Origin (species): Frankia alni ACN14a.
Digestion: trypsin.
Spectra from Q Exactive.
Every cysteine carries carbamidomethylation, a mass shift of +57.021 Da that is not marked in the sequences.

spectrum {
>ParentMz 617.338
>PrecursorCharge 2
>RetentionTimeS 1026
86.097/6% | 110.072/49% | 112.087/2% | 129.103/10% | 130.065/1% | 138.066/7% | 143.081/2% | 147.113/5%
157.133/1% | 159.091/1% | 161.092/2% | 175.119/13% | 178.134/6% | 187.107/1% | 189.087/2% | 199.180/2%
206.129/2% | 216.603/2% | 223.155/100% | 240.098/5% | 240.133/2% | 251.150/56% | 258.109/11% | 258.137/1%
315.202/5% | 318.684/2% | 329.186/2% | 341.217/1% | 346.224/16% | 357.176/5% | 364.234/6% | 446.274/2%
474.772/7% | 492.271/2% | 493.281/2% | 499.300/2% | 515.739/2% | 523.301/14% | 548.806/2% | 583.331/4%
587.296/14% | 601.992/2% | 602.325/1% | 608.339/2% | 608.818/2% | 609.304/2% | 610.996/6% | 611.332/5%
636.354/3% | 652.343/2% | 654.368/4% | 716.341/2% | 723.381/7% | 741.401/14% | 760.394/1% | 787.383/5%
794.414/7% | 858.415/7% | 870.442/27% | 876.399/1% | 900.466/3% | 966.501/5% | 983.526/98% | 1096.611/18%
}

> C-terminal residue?
Arginine, R.

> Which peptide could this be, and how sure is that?
HIIESAHASLR (near certain)

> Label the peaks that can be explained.
223.155: a2 | 983.526: y9 | 251.150: b2 | 110.072: immonium H | 870.442: y8 | 1096.611: y10 | 346.224: b3-H2O | 741.401: y7 | 175.119: y1 | 364.234: b3 | 86.097: immonium L/I | 966.501: y9-NH3 | 654.368: y6 | 583.331: y5 | 636.354: y6-H2O | 492.271: y9++ | 112.087: immonium R-NH3 | 493.281: b4 | 446.274: y4 | 608.339: prec-H2O++ | 548.806: y10++ | 318.684: y6-H2O++